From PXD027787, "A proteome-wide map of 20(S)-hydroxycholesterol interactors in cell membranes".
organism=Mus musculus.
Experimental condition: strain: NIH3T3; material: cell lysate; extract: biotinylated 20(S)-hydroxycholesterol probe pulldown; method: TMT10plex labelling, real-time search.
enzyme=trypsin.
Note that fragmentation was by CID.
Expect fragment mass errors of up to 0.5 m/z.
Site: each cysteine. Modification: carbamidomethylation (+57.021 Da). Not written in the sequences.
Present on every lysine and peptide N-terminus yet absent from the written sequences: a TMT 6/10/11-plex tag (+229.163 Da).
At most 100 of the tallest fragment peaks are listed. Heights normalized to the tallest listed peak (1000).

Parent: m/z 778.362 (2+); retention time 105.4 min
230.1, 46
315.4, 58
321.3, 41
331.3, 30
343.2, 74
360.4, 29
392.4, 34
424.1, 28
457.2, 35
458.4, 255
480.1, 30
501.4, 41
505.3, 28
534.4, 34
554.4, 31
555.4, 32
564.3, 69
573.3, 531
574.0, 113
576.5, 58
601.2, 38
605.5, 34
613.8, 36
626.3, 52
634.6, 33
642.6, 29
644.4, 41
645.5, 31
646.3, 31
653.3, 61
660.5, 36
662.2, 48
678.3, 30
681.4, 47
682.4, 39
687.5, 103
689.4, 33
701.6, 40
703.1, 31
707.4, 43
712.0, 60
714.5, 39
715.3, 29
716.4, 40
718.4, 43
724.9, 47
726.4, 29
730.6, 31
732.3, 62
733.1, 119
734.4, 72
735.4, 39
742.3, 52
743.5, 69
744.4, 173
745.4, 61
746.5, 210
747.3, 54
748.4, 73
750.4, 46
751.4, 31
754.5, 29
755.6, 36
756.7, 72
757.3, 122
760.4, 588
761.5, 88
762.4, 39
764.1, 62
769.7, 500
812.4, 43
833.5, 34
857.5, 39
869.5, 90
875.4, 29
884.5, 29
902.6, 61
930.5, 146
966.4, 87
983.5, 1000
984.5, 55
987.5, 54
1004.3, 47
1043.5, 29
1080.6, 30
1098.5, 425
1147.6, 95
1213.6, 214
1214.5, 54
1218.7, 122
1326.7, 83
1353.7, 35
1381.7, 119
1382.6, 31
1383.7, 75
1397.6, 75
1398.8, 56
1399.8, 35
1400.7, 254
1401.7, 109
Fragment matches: a1 = 315.4, y2-NH3 = 321.3, b1 = 343.2, b2 = 458.4, b3-H2O = 555.4, b3 = 573.3, y5 = 626.3, b4 = 687.5, b5-H2O = 726.4, b5 = 744.4, b5 isotope = 745.4, precursor-H2O++ = 769.7, y6 = 812.4, y7 = 869.5, b6 = 930.5, y8-NH3 = 966.4, y8 = 983.5, y8 isotope = 984.5, b7 = 987.5, y9-H2O = 1080.6, y9 = 1098.5, b8 = 1147.6, y10 = 1213.6, y10 isotope = 1214.5, b9 = 1218.7, a10 = 1353.7, b10 = 1381.7, b10 isotope = 1382.6
Possible peptides:
1) IDDNGWGCAYR: 99%
Modified residues: only the fixed ones
Formula: C64[13C]4H99N18[15N]O21S
Calculated monoisotopic mass: 1554.7088 Da
Organism: Mus musculus
Residues the ladder does not order: none